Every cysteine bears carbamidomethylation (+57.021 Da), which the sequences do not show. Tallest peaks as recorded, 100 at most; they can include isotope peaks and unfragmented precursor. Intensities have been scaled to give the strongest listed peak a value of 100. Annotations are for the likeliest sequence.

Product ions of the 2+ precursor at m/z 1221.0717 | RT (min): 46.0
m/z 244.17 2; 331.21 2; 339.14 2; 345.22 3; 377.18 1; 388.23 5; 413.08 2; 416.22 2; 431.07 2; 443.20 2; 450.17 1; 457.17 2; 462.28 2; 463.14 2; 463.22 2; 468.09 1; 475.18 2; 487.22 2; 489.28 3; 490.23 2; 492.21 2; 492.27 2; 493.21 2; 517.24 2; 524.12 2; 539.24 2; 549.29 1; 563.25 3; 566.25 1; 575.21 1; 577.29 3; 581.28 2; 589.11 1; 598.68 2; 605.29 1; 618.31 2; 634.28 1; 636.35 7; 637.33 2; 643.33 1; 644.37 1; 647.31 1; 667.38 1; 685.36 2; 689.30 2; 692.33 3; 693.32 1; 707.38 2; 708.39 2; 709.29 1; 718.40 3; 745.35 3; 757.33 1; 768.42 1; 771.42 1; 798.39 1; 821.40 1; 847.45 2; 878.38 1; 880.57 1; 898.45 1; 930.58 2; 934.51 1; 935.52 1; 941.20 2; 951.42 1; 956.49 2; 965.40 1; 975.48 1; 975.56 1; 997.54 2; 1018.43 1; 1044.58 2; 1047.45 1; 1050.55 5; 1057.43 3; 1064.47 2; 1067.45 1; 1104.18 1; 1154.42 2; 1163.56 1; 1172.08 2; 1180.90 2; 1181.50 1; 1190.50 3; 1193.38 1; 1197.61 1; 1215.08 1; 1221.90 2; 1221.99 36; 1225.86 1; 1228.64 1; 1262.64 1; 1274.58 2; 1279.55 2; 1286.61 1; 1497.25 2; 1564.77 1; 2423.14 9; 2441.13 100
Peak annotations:
m/z 331.21: y3
m/z 377.18: b3
m/z 388.23: y4
m/z 475.18: b4-NH3
m/z 489.28: y5
m/z 492.21: b4
m/z 605.29: b5
m/z 636.35: y6
m/z 692.33: b6
m/z 707.38: y7
m/z 745.35: b7-H2O
m/z 878.38: b8
m/z 934.51: y9
m/z 935.52: y9 isotope
m/z 975.48: y18++
m/z 1047.45: b9-NH3
m/z 1064.47: b9
m/z 1163.56: y11
m/z 1262.64: y12
m/z 2441.13: p
Proposed sequence: NYVDLSADWDVNDNLAFTGGVR
Estimated probability: 0.90
Elemental formula: C107H157N29O37
Precursor error: -0.3 ppm
Matched intensity: 45%
Cleavages seen: 14 of 21
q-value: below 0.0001
Neutral mass: 2440.129 Da
Order not shown by the fragments: N1-V3, A7-D8, N12-D13, N14-L15, G20-R22

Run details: Material from Caulobacter vibrioides NA1000 was analysed. Sample details: strain: NA1000; material: whole cells. Peptides were produced with trypsin as the protease. The experiment used timsTOF Pro as its mass spectrometer.